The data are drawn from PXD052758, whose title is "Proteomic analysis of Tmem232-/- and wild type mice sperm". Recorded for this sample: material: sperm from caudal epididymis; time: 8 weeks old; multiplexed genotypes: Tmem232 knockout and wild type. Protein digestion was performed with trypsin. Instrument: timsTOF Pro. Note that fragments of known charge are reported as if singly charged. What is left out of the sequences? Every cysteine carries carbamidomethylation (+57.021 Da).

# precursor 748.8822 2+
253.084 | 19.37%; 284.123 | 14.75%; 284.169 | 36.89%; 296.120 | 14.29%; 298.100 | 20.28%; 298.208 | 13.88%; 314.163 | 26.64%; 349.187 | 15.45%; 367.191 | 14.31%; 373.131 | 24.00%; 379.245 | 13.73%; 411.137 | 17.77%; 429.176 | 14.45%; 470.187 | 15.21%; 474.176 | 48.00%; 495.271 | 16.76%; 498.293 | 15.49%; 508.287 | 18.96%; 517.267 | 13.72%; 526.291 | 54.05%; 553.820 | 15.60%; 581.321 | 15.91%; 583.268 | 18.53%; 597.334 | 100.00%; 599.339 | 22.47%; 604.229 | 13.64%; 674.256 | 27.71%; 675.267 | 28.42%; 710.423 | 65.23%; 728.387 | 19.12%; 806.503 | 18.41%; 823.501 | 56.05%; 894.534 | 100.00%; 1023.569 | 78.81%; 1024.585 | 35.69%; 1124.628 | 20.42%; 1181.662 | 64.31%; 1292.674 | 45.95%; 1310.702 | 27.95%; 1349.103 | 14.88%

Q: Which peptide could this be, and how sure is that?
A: DAEGTEALIAELHK (very strong)

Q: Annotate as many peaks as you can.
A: y2 284.169; y4 526.291; y5 597.334; y6 710.423; y7 823.501; y8 894.534; y9 1023.569; y10 1124.628; y11 1181.662; y12 1310.702; b4 373.131; b5 474.176; b7 674.256; y3-H2O 379.245; y4-H2O 508.287; y10-H2O++ 553.820; y12-H2O 1292.674; b3-H2O 298.100; internal ALI 298.208

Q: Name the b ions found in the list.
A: b4, b5 and b7.

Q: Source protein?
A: Dynein regulatory complex protein 8 (Efcab2, Q9CQ46), residues 6 to 19.

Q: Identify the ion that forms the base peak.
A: That peak, m/z 597.334, is y5: the last 5 residues (AELHK), charge 1+.

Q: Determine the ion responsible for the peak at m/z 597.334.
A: The peak at m/z 597.334 is the ion y5, which here means the last 5 residues (AELHK), charge 1+.